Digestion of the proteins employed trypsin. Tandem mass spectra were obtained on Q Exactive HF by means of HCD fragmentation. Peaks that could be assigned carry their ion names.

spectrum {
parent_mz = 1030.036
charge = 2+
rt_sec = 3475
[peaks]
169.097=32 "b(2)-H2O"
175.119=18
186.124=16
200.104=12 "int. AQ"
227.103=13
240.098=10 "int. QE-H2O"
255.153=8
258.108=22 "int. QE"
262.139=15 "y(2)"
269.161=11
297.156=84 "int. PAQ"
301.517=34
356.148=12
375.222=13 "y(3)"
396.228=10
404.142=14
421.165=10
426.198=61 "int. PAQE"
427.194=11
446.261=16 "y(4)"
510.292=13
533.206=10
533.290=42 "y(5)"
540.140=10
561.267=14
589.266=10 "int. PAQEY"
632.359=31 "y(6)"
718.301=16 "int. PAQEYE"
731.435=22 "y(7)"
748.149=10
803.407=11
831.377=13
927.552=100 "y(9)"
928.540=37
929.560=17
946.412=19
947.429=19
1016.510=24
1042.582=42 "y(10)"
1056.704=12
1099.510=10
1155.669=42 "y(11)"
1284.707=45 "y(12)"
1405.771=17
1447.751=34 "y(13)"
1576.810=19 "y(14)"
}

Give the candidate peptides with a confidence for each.
#1 SVPAQEYELDPVVVSALDK - 99%

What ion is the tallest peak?
The annotation at m/z 927.552 is y(9), which stands for the last 9 residues (PVVVSALDK), charge 1+.

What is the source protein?
Citrate synthase (OGH68_12335, A0ABY6I8L1), residues 204 to 222.

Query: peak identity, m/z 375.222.
Identity of m/z 375.222: y(3) - the last 3 residues (LDK), charge 1+.

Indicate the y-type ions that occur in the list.
y2, y3, y4, y5, y6, y7, y9, y10, y11, y12, y13 and y14.